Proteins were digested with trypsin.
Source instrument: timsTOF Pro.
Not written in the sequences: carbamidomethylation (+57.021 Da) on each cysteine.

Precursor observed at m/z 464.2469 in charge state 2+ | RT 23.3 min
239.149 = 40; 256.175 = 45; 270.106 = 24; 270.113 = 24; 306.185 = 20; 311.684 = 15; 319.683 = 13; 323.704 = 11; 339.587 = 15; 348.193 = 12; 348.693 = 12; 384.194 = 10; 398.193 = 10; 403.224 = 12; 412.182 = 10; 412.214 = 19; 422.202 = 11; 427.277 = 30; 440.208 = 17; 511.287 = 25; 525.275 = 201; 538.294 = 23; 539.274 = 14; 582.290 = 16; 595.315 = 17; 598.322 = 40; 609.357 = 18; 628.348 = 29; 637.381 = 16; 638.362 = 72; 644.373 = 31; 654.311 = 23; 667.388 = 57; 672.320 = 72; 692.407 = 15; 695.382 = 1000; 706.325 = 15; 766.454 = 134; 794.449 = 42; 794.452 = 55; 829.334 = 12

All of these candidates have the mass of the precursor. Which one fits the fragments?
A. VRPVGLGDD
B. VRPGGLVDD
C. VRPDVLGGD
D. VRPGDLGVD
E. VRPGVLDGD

The answer is VRPGDLGVD, option D. Matching b and y ions: 3 for A, 3 for B, 3 for C, 9 for D and 3 for E.

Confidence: 98%
Peak labels: 239.149 (b2-NH3); 256.175 (b2); 270.106 (int(PGD)); 319.683 (b6++); 348.193 (b7++); 403.224 (y4); 525.275 (b5); 638.362 (b6); 654.311 (y7-H2O); 667.388 (a7); 672.320 (y7); 695.382 (b7); 766.454 (a8); 794.452 (b8)